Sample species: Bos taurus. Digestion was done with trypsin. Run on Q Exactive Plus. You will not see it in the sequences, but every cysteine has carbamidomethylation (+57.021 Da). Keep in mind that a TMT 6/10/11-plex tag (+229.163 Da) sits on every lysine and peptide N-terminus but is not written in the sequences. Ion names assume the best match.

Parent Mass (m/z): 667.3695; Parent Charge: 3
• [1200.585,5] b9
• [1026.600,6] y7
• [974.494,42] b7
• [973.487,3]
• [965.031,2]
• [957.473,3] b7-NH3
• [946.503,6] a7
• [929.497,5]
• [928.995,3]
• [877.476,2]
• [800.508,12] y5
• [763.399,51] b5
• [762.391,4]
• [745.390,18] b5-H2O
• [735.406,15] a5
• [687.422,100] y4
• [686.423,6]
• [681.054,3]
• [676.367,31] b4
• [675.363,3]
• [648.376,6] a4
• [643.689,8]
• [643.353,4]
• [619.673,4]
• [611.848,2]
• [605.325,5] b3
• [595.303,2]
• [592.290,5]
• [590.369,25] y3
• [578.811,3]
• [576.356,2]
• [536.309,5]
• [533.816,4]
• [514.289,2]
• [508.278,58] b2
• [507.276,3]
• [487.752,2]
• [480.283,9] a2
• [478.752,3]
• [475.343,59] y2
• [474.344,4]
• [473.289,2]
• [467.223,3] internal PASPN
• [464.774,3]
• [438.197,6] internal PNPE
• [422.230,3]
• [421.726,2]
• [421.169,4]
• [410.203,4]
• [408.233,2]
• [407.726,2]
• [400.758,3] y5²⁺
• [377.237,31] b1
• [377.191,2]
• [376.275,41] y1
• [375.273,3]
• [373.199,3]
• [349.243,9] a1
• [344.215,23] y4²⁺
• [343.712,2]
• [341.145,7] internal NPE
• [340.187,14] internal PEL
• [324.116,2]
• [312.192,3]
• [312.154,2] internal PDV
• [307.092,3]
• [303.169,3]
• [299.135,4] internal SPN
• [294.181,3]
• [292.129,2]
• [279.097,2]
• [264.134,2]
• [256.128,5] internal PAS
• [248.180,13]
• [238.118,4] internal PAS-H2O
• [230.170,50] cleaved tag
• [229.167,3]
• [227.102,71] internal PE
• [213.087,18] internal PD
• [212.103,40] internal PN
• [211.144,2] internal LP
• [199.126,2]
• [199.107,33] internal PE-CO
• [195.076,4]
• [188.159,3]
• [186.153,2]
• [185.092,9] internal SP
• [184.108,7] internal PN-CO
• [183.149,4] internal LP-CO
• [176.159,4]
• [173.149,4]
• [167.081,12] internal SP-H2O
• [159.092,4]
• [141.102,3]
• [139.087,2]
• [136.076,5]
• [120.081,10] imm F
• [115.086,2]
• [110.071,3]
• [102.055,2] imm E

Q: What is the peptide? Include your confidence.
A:
#1 FMPASPNPELPDVK, high

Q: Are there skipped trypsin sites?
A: No missed sites.

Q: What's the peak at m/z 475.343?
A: The peak at m/z 475.343 is assigned to y2, which represents the last 2 residues (VK), charge 1+.